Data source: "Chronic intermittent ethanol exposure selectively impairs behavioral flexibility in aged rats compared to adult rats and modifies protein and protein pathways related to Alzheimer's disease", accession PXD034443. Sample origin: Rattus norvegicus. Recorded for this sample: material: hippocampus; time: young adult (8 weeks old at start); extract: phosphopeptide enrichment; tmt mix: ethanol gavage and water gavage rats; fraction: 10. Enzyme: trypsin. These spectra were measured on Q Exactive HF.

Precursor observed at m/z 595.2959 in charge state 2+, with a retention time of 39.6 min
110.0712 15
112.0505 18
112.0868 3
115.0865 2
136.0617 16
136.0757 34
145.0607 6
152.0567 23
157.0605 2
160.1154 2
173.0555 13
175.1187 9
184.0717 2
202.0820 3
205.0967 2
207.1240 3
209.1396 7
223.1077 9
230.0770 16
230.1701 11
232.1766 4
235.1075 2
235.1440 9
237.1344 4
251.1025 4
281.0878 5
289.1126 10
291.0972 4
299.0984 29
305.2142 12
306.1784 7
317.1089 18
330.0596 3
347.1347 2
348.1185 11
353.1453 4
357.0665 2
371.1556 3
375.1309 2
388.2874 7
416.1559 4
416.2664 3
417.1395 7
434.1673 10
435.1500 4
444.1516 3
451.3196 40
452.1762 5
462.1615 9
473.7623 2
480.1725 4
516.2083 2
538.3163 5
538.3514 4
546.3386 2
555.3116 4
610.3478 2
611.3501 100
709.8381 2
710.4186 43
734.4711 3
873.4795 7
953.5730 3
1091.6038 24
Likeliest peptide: DGGSYVC[Carbamidomethyl]K[TMTpro]
Reliability: very high, 99%
Monoisotopic mass: 1188.5770 Da | Mass error: +0.2 ppm | Intensity explained: 57% | Cleavages seen: 6 of 7 | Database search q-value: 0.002 | Protein's organism: Rattus norvegicus | Measured neutral mass: 1188.577 Da
Interpreted peaks:
- imm(Y), 136.08
- a2, 145.06
- b2, 173.06
- a3, 202.08
- internal SY-28, 223.11
- b3, 230.08
- internal SY, 251.10
- a4, 289.11
- b4-18, 299.10
- cleaved tag, 305.21
- b4, 317.11
- y1, 451.32
- a5, 452.18
- b5-18, 462.16
- b5, 480.17
- y2, 611.35
- y3, 710.42
- y4, 873.48